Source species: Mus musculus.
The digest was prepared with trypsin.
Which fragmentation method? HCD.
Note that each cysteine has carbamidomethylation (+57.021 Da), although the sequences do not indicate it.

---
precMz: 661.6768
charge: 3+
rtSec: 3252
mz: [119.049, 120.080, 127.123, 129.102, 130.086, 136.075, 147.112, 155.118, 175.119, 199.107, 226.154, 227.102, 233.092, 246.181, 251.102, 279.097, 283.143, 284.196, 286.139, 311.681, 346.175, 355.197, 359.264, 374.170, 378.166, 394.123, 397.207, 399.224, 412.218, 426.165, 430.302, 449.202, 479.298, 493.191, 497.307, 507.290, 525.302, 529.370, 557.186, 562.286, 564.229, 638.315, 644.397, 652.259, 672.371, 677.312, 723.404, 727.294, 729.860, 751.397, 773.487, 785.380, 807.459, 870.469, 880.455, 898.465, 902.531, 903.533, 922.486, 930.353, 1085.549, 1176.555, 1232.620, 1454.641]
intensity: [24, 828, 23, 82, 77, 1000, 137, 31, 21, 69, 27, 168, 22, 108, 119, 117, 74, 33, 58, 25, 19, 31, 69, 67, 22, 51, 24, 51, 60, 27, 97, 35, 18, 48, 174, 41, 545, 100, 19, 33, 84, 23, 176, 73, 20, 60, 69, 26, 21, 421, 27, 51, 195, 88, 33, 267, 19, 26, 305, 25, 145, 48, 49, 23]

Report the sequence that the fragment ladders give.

From precursor m/z 661.6768 and charge 3+, the neutral mass comes to 1982.009 Da.

y ladder from the C-terminus, baseline water + proton = 19.018:
y1 147.112: +128.094 = K
y2 246.181: +99.069 = V
y3 359.264: +113.083 = L/I
y4 430.302: +71.038 = A
y5 529.370: +99.068 = V
y6 644.397: +115.027 = D
y7 807.459: +163.062 = Y
y8 922.486: +115.027 = D
y9 1085.549: +163.063 = Y
y10 1232.620: +147.071 = F
Delta mass, final y ion to intact peptide (MH+): 750.40 = unidentified residues

b ladder, starting at 1.007 for a proton, read from the N-terminus:
b1 155.118: +154.111 = K with the terminal +26.02
b2 226.154: +71.036 = A
b3 355.197: +129.043 = E
b4 412.218: +57.021 = G
b5 525.302: +113.084 = L/I
b7 751.397: +226.095 = a gap consistent with E + P
b8 898.465: +147.068 = F
b10 1176.555: +278.090 = a gap consistent with D + Y, or F + M, or M + M(+15.99)
b12 1454.641: +278.086 = a gap consistent with D + Y, or M + M(+15.99)

Partial sequence: (+26)-KAEGL{226.095}FYDYDVALVK. L = Leu or Ile.

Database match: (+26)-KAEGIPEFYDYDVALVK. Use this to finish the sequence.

226.095 Da is PE, whose residues add up to 226.095.
Its calculated mass is 1982.004 Da, and the precursor gives 1982.009.

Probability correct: 90%
Annotation:
m/z 147.112: y1
m/z 246.181: y2
m/z 359.264: y3
m/z 430.302: y4
m/z 529.370: y5
m/z 644.397: y6
m/z 807.459: y7
m/z 922.486: y8
m/z 1085.549: y9
m/z 1232.620: y10
m/z 729.860: y12(2+)
m/z 155.118: b1
m/z 226.154: b2
m/z 355.197: b3
m/z 412.218: b4
m/z 525.302: b5
m/z 311.681: b6(2+)
m/z 751.397: b7
m/z 898.465: b8
m/z 1176.555: b10
m/z 1454.641: b12
m/z 129.102: y1-18
m/z 130.086: y1-17
m/z 507.290: b5-18
m/z 880.455: b8-18
m/z 127.123: a1
m/z 497.307: a5
m/z 723.404: a7
m/z 870.469: a8
m/z 199.107: int PE-28
m/z 227.102: int PE
m/z 251.102: int YD-28
m/z 279.097: int YD
m/z 284.196: int VAL
m/z 286.139: int DVA
m/z 374.170: int PEF
m/z 378.166: int YDV
m/z 394.123: int DYD
m/z 397.207: int EGIP
m/z 399.224: int DVAL
m/z 426.165: int FYD
m/z 449.202: int YDVA
m/z 493.191: int DYDV
m/z 557.186: int YDYD
m/z 652.259: int PEFYD
m/z 120.080: immonium F
m/z 136.075: immonium Y